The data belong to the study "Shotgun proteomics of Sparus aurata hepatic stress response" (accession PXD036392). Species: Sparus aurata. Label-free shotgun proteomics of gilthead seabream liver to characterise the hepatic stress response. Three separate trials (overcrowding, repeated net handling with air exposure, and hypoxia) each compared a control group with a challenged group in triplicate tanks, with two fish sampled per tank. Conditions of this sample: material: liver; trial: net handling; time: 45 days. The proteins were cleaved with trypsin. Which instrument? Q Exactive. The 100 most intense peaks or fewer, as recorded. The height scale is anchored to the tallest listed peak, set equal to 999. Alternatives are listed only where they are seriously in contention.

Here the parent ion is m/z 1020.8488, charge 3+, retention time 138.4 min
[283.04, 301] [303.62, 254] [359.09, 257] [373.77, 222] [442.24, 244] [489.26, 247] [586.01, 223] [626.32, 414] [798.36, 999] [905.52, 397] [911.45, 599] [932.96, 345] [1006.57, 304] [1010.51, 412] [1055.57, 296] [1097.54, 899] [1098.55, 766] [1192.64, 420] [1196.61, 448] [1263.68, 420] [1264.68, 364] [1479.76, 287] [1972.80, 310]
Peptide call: (pyro)-QVLTQRPVTWATDADQAVSVIGDHQWR
P(correct): 90%
PTMs: cyclisation to pyroglutamate on the N-terminus | Calculated monoisotopic mass: 3059.5213 Da | Intensity explained: 78% | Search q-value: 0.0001 | From protein: Galactocerebrosidase (GALC, A0A671XEL4) | Order not fixed by the main ion series: Q1-V8, T12-D13, A14-A17, G22-D23, Q25-R27
Fragment annotation:
y3	489.26
y4	626.32
y6	798.36
b8	905.52
y7	911.45
b17^2	932.96
b9	1006.57
y8	1010.51
y9	1097.54
y9+i	1098.55
b10	1192.64
y10	1196.61
b11	1263.68
b11+i	1264.68
b13	1479.76